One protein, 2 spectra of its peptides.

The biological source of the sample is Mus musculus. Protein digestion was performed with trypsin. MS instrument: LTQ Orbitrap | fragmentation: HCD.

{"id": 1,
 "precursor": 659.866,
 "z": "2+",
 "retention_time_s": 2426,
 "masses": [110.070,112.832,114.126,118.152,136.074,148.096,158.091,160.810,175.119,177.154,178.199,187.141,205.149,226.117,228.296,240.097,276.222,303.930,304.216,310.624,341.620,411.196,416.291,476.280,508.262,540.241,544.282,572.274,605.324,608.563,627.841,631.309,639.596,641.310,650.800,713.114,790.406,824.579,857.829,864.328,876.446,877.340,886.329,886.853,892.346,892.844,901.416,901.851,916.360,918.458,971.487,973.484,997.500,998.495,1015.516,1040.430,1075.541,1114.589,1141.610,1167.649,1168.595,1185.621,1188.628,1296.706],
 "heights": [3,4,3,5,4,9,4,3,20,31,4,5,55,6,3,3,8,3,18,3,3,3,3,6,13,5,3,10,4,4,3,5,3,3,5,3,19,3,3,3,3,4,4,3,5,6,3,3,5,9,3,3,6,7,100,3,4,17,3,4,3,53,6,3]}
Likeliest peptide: (+32.06)-TAVPQGQETLSR, probability 90%
Peak assignments: 175.119 [y1]; 476.280 [y4]; 605.324 [y5]; 790.406 [y7]; 918.458 [y8]; 1015.516 [y9]; 508.262 [y9^2+]; 1114.589 [y10]; 1185.621 [y11]; 205.149 [b2]; 304.216 [b3]; 158.091 [y1-NH3]; 997.500 [y9-H2O]; 998.495 [y9-NH3]; 1168.595 [y11-NH3]; 187.141 [b2-H2O]; 177.154 [a2]; 276.222 [a3]; 226.117 [int. PQ]; 411.196 [int. PQGQ]; 540.241 [int. PQGQE]

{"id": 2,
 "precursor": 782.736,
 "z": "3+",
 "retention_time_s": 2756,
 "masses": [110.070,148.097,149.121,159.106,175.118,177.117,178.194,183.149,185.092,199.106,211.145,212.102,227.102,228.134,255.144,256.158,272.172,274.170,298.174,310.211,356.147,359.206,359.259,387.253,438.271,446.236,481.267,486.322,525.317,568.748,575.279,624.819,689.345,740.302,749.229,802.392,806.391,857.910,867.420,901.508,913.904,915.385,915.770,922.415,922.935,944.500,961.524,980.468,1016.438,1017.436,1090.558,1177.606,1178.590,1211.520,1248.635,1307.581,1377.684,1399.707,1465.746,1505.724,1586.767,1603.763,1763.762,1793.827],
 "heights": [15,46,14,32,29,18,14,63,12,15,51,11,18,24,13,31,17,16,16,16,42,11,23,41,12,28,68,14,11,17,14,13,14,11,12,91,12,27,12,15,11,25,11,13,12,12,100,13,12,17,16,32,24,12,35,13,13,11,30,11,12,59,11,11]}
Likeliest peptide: (+32.06)-GSPIVQEPEEASEPK(+32.06)EESSPR, probability 90%
Peak assignments: 175.118 [y1]; 272.172 [y2]; 359.206 [y3]; 446.236 [y4]; 575.279 [y5]; 961.524 [y8]; 481.267 [y8^2+]; 1090.558 [y9]; 1177.606 [y10]; 1248.635 [y11]; 624.819 [y11^2+]; 1377.684 [y12]; 689.345 [y12^2+]; 1603.763 [y14]; 802.392 [y14^2+]; 980.468 [y17^2+]; 177.117 [b2]; 274.170 [b3]; 387.253 [b4]; 486.322 [b5]; 255.144 [y2-NH3]; 944.500 [y8-NH3]; 1586.767 [y14-NH3]; 857.910 [y15-H2O^2+]; 922.415 [y16-NH3^2+]; 159.106 [b2-H2O]; 256.158 [b3-H2O]; 149.121 [a2]; 359.259 [a4]; 183.149 [int. PI-CO]; 185.092 [int. SP]; 199.106 [int. EP-CO]; 211.145 [int. PI]; 227.102 [int. EP]; 228.134 [int. VQ]; 298.174 [int. SPI]; 310.211 [int. PIV]; 356.147 [int. EPE]; 438.271 [int. PIVQ]

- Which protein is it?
  Ankyrin-2 (Ank2, Q8C8R3).